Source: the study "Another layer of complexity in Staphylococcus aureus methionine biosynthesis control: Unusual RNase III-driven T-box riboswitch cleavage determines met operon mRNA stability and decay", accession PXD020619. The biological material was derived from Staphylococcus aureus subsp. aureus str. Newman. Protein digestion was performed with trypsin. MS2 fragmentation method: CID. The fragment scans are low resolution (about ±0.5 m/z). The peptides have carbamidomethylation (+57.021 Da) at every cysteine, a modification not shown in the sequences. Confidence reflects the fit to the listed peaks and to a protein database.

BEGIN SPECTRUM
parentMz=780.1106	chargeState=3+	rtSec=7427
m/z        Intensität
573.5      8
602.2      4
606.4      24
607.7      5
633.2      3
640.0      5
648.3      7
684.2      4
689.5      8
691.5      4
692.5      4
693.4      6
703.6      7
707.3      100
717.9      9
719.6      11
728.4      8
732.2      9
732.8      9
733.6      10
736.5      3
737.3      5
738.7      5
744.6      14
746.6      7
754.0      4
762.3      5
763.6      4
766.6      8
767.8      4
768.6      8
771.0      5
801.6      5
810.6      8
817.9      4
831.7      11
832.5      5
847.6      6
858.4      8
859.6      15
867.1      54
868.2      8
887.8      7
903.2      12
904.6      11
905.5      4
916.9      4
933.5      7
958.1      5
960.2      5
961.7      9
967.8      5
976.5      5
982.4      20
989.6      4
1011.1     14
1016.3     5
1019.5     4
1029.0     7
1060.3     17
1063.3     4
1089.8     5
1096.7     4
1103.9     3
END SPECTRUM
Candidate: FK[+8.0142]QVTDYVFIGAGGGAIPLLQK[+8.0142]
Match probability: 80%
Other candidates: -
Precursor neutral mass: 2337.310 Da
Peaks accounted for: y(5) (606.4); y(6) (719.6); y(8) (847.6); y(9) (904.6); y(10) (961.7); y(12) (1089.8); b(8) (989.6); b(13)++ (717.9); b(16)++ (810.6); b(17)++ (867.1); y(9) isotope (905.5)